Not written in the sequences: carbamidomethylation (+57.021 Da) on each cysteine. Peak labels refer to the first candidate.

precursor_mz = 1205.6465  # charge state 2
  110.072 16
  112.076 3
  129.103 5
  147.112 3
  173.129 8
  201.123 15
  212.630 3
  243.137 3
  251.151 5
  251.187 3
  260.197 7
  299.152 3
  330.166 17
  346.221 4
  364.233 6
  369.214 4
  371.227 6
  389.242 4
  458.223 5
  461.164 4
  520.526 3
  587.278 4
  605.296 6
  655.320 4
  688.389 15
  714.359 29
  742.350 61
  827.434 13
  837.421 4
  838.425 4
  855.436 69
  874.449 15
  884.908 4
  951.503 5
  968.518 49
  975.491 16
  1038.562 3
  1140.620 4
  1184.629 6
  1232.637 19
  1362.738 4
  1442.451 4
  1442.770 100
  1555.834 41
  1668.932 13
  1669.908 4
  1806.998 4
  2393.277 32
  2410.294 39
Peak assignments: 147.112 [y1 +K]; 260.197 [y2 +L]; 389.242 [y3 +E]; 688.389 [y6 +GIE]; 874.449 [y8 +GE]; 975.491 [y9 +T]; 1232.637 [y12 +SAV]; 1442.770 [y14 +PI]; 1668.932 [y16 +II]; 201.123 [b2 +TV]; 330.166 [b3 +E]; 605.296 [b5 +FQ]; 742.350 [b6 +H]; 855.436 [b7 +I]; 968.518 [b8 +I]; 129.103 [y1-H2O]; 371.227 [y3-H2O]; 587.278 [b5-H2O]; 837.421 [b7-H2O]; 951.503 [b8-NH3]; 173.129 [a2]; 714.359 [a6]; 827.434 [a7]; 2410.294 [precursor]; 251.151 [HI internal]; 364.233 [HII internal]; 369.214 [PISA internal]; 110.072 [Imm-H]; 838.425 [b7-H2O isotope]
Possible sequences:
#1 TVEFQHIIPISAVTGEGIEELK: 98%
Elemental formula: C109H176N26O35; Calculated mass: 2409.2791 Da; Bonds covered: 13 of 21; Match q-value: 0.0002; Source protein: GTP-binding protein 10 (GTPBP10, A4D1E9); Species: Homo sapiens; Precursor neutral mass: 2409.278 Da

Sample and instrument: The sample derives from Homo sapiens. Sample conditions: strain: MCF7; material: whole cell lysate; extract: affinity pull-down on immobilised UNC0965 (biotinylated UNC0638). Proteolysis: trypsin. Analysis was carried out on Q Exactive. These are deconvoluted peaks, so an ion of higher charge, the precursor included, can appear at its 1+ m/z.